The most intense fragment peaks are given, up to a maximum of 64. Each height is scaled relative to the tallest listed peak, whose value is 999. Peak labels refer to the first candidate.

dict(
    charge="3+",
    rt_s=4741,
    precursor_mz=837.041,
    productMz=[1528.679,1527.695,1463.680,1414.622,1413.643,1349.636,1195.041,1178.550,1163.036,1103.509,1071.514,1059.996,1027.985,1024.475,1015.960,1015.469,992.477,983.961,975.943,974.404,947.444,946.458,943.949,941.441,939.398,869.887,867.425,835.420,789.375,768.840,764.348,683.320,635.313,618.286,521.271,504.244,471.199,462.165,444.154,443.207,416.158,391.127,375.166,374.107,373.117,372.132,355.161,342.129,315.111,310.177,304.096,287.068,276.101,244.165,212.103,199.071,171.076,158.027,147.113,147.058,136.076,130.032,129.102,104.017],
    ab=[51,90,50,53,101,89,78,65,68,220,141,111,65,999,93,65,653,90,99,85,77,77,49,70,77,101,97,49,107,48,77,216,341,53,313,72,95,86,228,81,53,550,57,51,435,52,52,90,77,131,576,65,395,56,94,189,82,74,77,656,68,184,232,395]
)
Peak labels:
- 147.113: y1 +K
- 310.177: y2 +Y
- 521.271: y4 +PN
- 635.313: y5 +N
- 789.375: y12^2+
- 867.425: y14^2+ +GV
- 947.444: y15^2+ +C[Carbamidomethyl]
- 975.943: y16^2+ +G
- 1024.475: y17^2+ +P
- 1059.996: y18^2+ +A
- 1103.509: y19^2+ +S
- 304.096: b2 +C[Propionamide]E
- 391.127: b3 +S
- 462.165: b4 +A
- 129.102: y1-18
- 504.244: y4-17
- 618.286: y5-17
- 946.458: y8-64
- 835.420: y14-64^2+
- 943.949: y16-64^2+
- 992.477: y17-64^2+
- 1015.469: y17-18^2+
- 1015.960: y17-17^2+
- 1071.514: y19-64^2+
- 373.117: b3-18
- 444.154: b4-18
- 147.058: a1
- 276.101: a2
- 212.103: internal-NP
- 315.111: internal-PGC[Carbamidomethyl]
- 372.132: internal-PGC[Carbamidomethyl]G
- 375.166: internal-PNY
- 471.199: internal-PGC[Carbamidomethyl]GV
- 136.076: Imm-Y
Putative peptide: C[Propionamide]ESAPGC[Carbamidomethyl]GVWQRPM[Oxidation]IDNPNYK (confidence 60%); or C[Propionamide]ESAPGC[Carbamidomethyl]GVW[Oxidation]QRPMIDNPNYK (confidence 10%); or something unlisted (confidence 30%)

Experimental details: Sampled organism(s): Mus musculus. Peptides were generated by digestion with trypsin.